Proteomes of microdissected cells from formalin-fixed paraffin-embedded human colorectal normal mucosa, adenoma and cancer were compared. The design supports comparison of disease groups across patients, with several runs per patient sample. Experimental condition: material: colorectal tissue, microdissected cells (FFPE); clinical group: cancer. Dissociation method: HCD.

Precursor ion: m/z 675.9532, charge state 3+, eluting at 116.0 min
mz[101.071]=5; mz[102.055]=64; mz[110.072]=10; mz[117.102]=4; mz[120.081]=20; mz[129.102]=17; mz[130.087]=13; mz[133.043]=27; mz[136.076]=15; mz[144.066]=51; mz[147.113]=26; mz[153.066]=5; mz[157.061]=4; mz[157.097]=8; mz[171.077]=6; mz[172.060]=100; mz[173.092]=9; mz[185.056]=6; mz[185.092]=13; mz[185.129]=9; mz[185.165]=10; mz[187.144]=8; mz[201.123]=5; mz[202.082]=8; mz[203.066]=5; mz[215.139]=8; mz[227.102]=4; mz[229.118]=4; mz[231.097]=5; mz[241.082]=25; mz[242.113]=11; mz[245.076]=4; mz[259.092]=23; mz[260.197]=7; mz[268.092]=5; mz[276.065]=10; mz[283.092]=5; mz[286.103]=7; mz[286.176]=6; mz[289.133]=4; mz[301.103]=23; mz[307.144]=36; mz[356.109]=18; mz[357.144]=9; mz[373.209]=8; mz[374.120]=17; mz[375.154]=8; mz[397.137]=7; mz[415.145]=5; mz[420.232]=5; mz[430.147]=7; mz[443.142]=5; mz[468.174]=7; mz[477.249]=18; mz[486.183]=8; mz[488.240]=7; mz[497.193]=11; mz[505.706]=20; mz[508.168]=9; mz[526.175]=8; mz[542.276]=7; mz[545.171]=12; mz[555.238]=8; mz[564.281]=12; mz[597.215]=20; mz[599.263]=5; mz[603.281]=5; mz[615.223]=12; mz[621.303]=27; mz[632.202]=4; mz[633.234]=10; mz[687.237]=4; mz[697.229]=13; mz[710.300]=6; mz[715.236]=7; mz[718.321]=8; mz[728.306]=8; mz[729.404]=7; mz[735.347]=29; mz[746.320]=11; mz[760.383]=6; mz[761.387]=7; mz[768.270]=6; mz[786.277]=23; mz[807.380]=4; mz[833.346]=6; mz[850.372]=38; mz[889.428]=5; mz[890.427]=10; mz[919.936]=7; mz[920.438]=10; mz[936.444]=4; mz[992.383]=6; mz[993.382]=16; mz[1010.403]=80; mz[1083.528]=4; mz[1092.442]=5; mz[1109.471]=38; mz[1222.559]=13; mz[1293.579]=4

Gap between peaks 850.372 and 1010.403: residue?
That is a gap of 160.031, so it matches cysteine (C) with carbamidomethylation (residue mass 160.031).

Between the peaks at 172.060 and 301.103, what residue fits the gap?
The residue matching the gap of 129.043 is glutamate (E), residue mass 129.043.

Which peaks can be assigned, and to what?
102.055: immonium E
129.102: y1-H2O
130.087: y1-NH3
133.043: immonium C(cam)
144.066: a1
147.113: y1
172.060: b1
173.092: internal TA
185.056: internal DS-H2O
185.129: internal AL
202.082: internal GSG
203.066: internal DS
231.097: internal EE-CO
241.082: internal EE-H2O
245.076: internal ED
259.092: internal EE
276.065: internal C[Carbamidomethyl]D
283.092: b2-H2O
286.176: internal TAL
289.133: y2-H2O
301.103: b2
307.144: y2
356.109: internal EED-H2O
373.209: internal STAL
374.120: internal EED
375.154: internal DSTA
420.232: y3
430.147: b3
477.249: y4
497.193: y9-NH3^2
505.706: y9^2
545.171: b4
555.238: y10^2
564.281: y5
621.303: y6
632.202: b5
715.236: b6-H2O
718.321: y7-NH3
735.347: y7
786.277: b7-H2O
833.346: y8-NH3
850.372: y8
993.382: y9-NH3
1010.403: y9
1092.442: y10-NH3
1109.471: y10
1222.559: y11

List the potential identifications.
[Acetyl]-EEEDSTALVC[Carbamidomethyl]DNGSGLC[Carbamidomethyl]K, very high, 99%

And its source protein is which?
Actin, aortic smooth muscle (ACTA2, P62736), residues 3 to 20.

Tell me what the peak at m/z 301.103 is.
At m/z 301.103 the ion is b2, which denotes the first 2 residues (EE), charge 1+.